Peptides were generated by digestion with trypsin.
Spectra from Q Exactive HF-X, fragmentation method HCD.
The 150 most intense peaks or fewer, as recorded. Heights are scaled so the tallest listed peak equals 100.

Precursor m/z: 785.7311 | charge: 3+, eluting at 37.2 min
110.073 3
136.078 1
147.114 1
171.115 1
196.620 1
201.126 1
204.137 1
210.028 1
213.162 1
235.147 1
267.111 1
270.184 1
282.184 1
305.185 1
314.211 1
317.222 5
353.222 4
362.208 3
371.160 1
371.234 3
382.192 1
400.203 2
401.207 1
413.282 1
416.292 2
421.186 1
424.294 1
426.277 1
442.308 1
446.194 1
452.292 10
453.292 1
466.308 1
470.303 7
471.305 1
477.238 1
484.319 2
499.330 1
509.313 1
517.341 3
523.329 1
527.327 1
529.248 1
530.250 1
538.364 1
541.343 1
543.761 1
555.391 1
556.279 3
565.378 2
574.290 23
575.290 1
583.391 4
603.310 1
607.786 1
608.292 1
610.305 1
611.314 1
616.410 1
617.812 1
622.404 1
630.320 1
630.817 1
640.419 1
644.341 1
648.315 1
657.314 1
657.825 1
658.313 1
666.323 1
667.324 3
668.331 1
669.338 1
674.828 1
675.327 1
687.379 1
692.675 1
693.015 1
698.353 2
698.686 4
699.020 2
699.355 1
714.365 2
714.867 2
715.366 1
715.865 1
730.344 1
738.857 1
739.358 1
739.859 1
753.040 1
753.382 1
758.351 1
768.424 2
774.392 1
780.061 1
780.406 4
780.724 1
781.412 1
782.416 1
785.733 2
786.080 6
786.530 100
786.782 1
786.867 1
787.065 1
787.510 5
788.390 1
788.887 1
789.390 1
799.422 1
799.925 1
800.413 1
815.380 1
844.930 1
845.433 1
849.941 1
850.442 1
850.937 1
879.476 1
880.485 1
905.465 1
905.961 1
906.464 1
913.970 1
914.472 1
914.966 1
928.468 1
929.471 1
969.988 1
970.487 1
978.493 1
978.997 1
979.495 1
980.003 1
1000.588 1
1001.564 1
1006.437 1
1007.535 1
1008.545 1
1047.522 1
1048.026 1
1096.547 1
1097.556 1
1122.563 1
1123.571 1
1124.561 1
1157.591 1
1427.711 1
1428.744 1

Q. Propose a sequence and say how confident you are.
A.
* VYHEQTGLPAHDQVIGGGTYGR | 0.99

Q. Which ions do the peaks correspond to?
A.
m/z 610.305: y6
m/z 667.324: y7
m/z 780.406: y8
m/z 879.476: y9
m/z 1007.535: y10
m/z 1122.563: y11
m/z 630.320: y12^2+
m/z 1427.711: y14
m/z 714.365: y14^2+
m/z 799.422: y16^2+
m/z 849.941: y17^2+
m/z 913.970: y18^2+
m/z 978.493: y19^2+
m/z 698.353: y20^3+
m/z 400.203: b3
m/z 529.248: b4
m/z 758.351: b6
m/z 815.380: b7
m/z 928.468: b8
m/z 1096.547: b10
m/z 674.828: b12^2+
m/z 738.857: b13^2+
m/z 788.390: b14^2+
m/z 844.930: b15^2+
m/z 657.314: y13-NH3^2+
m/z 905.465: y18-NH3^2+
m/z 969.988: y19-NH3^2+
m/z 382.192: b3-H2O
m/z 666.323: b12-NH3^2+
m/z 730.344: b13-NH3^2+
m/z 235.147: a2
m/z 780.061: prec-NH3^3+
m/z 785.733: prec^3+
m/z 270.184: internal-VIG
m/z 282.184: internal-LPA
m/z 421.186: internal-PAHD
m/z 648.315: internal-PAHDQV
m/z 110.073: immonium H
m/z 136.078: immonium Y
m/z 401.207: b3 isotope
m/z 530.250: b4 isotope
m/z 611.314: y6 isotope
m/z 630.817: y12^2+ isotope
m/z 668.331: y7 isotope
m/z 669.338: y7 2nd isotope
m/z 675.327: b12^2+ isotope
m/z 698.686: y20^3+ isotope
m/z 699.020: y20^3+ 2nd isotope
m/z 699.355: y20^3+ 3rd isotope
m/z 714.867: y14^2+ isotope
m/z 715.366: y14^2+ 2nd isotope
m/z 715.865: y14^2+ 3rd isotope
m/z 739.358: b13^2+ isotope
m/z 739.859: b13^2+ 2nd isotope
m/z 781.412: y8 isotope
m/z 782.416: y8 2nd isotope
m/z 788.887: b14^2+ isotope
m/z 789.390: b14^2+ 2nd isotope
m/z 799.925: y16^2+ isotope
m/z 845.433: b15^2+ isotope
m/z 880.485: y9 isotope
m/z 905.961: y18-NH3^2+ isotope
m/z 906.464: y18-NH3^2+ 2nd isotope
m/z 914.472: y18^2+ isotope
m/z 914.966: y18^2+ 2nd isotope
m/z 929.471: b8 isotope
m/z 970.487: y19-NH3^2+ isotope
m/z 978.997: y19^2+ isotope
m/z 979.495: y19^2+ 2nd isotope
m/z 980.003: y19^2+ 3rd isotope
m/z 1008.545: y10 isotope
m/z 1097.556: b10 isotope
m/z 1123.571: y11 isotope